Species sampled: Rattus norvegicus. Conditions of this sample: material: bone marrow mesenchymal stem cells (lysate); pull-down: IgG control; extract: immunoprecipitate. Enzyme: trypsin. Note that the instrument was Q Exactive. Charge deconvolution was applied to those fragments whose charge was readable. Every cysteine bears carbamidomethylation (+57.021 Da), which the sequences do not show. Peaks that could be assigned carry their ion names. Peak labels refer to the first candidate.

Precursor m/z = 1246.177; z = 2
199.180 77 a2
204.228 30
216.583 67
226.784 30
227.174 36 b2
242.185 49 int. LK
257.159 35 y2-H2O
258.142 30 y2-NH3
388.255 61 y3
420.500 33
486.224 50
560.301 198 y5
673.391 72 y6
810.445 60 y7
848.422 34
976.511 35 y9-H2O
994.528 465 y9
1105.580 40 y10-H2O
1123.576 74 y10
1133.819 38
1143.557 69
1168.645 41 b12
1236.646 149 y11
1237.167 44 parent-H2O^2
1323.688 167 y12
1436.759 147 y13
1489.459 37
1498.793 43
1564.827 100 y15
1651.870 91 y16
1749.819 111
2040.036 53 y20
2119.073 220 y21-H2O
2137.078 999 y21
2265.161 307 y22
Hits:
* ILKPGTTESGALSLEPSHIGDLQK: confident, 99%
Modified residues: none; Elemental formula: C109H183N29O37; Monoisotopic mass: 2490.3330 Da; Share of listed intensity explained: 87%; Bonds covered: 14 of 23; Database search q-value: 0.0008; Measured neutral mass: 2490.339 Da; Termini: one end was not made by the enzyme; Stretches of unproven order: G5-E8, G10-A11, P16-S17, G20-D21, L22-K24